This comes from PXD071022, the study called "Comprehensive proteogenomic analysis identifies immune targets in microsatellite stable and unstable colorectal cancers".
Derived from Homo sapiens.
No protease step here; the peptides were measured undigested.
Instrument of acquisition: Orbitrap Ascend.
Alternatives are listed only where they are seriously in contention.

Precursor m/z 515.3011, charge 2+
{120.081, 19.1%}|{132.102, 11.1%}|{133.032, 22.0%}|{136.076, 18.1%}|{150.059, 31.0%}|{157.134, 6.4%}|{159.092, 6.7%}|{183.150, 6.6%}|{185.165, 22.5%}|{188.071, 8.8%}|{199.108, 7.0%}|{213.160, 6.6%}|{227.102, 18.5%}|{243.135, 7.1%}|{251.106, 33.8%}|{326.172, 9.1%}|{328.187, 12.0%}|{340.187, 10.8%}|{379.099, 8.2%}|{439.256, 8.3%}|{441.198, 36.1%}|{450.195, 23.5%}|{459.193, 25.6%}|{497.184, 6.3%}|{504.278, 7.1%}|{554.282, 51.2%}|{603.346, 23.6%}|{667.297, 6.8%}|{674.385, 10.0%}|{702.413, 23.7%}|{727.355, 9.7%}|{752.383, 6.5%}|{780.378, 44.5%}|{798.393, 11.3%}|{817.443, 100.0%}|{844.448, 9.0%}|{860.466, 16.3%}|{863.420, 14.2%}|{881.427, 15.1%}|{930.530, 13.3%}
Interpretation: VLDVVERSL
ID confidence: 0.99
Monoisotopic mass: 1028.5866 Da; Mass error: +1.0 ppm; Matched intensity: 30%; Organism: Homo sapiens; Precursor neutral mass: 1028.588 Da; Stretches of unproven order: E6-S8
Labelled peaks: {"y1": 132.102, "a2": 185.165, "b2": 213.160, "b3": 328.187, "y4": 504.278, "y5": 603.346, "y6": 702.413, "y7": 817.443, "y8": 930.530}
Looks chimeric with: LPEVDPETM [z=2] - y1 150.059, y2 251.106, b3 340.187, b4 439.256, b5 554.282, b7 780.378, b8 881.427